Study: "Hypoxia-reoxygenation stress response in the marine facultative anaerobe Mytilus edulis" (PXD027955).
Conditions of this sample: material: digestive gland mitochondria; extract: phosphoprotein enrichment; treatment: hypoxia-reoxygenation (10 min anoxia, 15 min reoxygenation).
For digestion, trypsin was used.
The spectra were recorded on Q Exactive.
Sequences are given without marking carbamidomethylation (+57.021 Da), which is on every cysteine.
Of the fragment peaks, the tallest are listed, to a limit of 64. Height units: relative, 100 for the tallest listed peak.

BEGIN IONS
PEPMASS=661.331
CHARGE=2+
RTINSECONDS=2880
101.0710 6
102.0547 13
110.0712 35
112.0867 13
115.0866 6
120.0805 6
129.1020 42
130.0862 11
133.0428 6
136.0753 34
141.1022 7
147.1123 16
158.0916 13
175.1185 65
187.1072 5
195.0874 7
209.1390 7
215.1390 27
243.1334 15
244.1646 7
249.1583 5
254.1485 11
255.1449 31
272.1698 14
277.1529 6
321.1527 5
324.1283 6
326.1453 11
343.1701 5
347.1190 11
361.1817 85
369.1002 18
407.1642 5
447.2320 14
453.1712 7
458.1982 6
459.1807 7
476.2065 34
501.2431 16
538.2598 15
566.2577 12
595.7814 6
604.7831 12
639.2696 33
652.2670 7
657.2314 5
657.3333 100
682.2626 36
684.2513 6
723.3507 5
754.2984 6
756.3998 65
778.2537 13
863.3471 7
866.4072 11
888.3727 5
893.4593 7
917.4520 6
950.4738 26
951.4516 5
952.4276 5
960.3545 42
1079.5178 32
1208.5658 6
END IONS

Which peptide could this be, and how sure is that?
{"IEEGHVGVYYR": "99%"}

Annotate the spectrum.
102.0547,E immonium
110.0712,H immonium
112.0867,R-NH3 immonium
136.0753,Y immonium
158.0916,y1-NH3+
175.1185,y1+
195.0874,GH internal
215.1390,a2+
243.1334,b2+
321.1527,y2-NH3+
324.1283,EGH internal
447.2320,y7++
453.1712,EEGH internal
501.2431,y3+
538.2598,a5+
566.2577,b5+
595.7814,y10-H2O++
604.7831,y10++
657.3333,y5+
756.3998,y6+
893.4593,y7+
950.4738,y8+
1079.5178,y9+
1208.5658,y10+

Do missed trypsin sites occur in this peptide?
No site was missed.

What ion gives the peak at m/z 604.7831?
The ion at m/z 604.7831 is y10++, corresponding to the last 10 residues (EEGHVGVYYR), charge 2+.

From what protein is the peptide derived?
ERLIN (MEDL_40611, A0A8S3T2U0), residues 8 to 18 (not unique: other genes encoding it, 1).